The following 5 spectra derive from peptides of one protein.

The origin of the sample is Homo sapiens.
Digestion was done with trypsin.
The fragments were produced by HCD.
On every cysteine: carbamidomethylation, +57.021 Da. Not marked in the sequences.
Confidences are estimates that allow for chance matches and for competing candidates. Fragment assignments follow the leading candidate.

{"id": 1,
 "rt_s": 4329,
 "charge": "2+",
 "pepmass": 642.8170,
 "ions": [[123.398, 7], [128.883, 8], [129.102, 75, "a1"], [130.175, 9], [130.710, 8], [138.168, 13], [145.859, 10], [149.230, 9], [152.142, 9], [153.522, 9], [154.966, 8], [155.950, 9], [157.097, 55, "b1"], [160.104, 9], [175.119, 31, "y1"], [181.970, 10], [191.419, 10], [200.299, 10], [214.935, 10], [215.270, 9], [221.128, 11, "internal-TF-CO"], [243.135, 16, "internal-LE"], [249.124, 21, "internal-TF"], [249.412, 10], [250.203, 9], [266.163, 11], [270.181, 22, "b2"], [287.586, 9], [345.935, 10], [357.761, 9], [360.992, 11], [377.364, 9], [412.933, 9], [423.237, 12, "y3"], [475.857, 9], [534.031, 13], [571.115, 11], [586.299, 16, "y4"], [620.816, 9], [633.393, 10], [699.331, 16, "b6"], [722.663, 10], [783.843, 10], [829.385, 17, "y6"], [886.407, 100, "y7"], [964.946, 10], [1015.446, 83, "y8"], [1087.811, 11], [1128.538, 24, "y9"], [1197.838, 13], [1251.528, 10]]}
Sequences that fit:
* [+43.0058]-LLEGNEYTFR: 0.99

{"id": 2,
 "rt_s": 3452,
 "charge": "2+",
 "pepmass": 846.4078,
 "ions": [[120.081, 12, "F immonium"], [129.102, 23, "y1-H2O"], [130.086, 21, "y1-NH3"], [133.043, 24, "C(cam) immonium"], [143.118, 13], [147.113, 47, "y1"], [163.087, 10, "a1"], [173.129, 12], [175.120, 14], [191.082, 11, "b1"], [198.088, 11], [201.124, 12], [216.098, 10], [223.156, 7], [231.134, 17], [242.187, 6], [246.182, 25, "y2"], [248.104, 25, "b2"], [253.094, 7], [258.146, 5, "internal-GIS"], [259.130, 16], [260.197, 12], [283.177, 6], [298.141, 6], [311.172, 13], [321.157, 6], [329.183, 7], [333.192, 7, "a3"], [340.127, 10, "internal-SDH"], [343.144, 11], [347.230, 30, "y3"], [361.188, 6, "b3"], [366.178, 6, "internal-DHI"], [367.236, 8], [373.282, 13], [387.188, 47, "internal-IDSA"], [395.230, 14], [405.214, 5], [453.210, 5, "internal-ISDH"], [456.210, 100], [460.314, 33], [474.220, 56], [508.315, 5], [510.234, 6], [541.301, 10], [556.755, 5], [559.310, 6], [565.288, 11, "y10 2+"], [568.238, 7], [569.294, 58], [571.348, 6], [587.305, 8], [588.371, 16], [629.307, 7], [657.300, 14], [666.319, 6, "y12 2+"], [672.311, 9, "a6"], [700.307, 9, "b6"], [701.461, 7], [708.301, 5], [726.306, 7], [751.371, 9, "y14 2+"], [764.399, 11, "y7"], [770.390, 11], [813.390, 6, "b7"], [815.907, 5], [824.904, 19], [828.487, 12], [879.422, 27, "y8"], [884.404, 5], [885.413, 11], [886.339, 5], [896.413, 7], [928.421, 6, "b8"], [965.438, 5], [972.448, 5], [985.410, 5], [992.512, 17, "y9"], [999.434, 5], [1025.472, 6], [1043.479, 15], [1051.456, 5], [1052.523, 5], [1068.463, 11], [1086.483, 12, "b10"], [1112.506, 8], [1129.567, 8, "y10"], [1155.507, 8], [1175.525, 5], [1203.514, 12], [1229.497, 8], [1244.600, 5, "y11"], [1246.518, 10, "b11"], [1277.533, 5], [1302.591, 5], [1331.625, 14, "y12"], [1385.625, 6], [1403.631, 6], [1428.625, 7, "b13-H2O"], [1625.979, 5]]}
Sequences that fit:
* [+43.0058]-FGISDHIDSACVTVK: 0.99

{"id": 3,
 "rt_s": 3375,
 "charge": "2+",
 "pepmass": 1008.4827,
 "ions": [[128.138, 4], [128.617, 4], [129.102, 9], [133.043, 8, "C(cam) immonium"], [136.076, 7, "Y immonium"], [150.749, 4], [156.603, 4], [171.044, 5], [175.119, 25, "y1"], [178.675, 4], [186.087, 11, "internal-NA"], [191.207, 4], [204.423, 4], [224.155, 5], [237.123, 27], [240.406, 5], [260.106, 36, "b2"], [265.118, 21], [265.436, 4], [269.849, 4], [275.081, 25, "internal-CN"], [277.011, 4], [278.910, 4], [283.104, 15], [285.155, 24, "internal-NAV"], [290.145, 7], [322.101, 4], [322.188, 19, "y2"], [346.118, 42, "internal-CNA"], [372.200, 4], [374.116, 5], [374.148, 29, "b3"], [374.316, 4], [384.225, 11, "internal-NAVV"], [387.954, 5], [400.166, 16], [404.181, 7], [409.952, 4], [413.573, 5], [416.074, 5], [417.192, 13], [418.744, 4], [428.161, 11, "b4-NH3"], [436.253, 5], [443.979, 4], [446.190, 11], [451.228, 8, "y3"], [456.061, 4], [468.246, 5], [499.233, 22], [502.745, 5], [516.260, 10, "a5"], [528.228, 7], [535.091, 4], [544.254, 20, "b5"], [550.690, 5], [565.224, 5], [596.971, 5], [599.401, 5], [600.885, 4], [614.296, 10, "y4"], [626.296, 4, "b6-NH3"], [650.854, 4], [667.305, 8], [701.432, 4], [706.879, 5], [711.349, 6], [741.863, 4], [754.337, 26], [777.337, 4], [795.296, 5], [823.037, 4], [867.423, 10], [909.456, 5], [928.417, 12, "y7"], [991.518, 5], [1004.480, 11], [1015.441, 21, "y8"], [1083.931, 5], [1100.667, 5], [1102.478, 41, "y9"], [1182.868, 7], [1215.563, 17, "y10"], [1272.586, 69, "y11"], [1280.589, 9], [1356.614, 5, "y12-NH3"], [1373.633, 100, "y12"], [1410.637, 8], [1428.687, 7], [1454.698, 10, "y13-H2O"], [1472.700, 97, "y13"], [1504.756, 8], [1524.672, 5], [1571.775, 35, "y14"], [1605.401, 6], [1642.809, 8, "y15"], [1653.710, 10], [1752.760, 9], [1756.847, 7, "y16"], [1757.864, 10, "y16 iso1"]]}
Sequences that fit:
* VCNAVVTGLSSGQEYQ[+0.9840]FR: 0.98

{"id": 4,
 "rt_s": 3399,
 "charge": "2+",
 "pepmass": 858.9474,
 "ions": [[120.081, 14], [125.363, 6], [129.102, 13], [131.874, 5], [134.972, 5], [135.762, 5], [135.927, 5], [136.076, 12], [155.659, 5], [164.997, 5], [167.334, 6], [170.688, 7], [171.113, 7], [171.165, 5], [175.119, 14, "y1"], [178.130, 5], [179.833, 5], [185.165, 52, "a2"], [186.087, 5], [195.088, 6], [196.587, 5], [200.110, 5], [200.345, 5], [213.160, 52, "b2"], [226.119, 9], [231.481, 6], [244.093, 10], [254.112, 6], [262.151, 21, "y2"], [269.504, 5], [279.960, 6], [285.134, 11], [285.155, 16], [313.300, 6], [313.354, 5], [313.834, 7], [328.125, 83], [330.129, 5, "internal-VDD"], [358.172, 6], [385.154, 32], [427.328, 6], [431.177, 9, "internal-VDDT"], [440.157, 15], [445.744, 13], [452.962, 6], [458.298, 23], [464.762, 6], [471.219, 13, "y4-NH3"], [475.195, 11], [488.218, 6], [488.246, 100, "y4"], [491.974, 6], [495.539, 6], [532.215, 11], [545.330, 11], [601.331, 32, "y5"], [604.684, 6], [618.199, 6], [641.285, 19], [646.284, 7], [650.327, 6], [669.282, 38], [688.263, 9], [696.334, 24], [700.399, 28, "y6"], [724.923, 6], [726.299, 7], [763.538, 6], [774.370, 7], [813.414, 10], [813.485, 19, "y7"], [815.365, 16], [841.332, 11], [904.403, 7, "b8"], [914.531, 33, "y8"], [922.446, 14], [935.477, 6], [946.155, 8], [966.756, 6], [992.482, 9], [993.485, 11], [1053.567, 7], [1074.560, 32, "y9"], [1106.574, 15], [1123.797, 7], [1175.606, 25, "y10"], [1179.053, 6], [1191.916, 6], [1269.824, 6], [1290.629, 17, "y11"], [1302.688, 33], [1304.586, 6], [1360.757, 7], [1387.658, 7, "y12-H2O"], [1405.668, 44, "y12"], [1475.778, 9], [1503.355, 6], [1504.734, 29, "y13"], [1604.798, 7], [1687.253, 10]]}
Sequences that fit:
* LVVDDTCTLVIPQ[+0.9840]SR: 0.99

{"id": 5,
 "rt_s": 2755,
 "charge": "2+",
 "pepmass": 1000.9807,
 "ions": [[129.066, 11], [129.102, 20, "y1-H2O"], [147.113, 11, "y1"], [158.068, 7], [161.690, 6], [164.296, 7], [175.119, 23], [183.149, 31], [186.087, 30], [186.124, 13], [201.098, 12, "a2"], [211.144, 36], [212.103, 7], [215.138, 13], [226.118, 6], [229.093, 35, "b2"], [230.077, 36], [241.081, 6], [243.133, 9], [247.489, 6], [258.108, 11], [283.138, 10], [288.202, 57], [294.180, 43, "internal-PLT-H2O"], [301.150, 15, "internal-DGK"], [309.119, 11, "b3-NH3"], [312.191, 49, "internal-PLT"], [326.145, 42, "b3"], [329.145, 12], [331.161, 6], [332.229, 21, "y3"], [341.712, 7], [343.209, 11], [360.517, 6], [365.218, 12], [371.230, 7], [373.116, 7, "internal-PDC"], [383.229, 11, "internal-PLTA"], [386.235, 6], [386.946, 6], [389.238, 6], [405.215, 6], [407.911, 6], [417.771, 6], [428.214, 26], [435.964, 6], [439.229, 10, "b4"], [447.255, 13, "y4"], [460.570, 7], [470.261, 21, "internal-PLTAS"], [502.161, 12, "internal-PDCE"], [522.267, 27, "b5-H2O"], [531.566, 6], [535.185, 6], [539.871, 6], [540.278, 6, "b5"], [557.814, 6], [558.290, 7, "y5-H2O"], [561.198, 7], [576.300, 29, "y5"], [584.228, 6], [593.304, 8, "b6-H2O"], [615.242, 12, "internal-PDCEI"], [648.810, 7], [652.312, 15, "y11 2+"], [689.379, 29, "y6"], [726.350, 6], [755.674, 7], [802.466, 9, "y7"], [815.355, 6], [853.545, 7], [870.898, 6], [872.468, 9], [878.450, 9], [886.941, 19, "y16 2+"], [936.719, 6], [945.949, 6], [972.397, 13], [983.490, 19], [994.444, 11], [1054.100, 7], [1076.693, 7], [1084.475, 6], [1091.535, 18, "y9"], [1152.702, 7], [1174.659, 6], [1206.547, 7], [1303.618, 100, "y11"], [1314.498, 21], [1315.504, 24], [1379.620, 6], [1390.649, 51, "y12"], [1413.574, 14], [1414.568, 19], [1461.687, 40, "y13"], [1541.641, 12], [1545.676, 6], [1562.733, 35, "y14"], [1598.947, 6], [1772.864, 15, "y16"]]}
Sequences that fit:
* [+43.0058]-GQPLTASPDCEIIEDGKK: 0.99

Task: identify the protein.
Titin (TTN, Q8WZ42).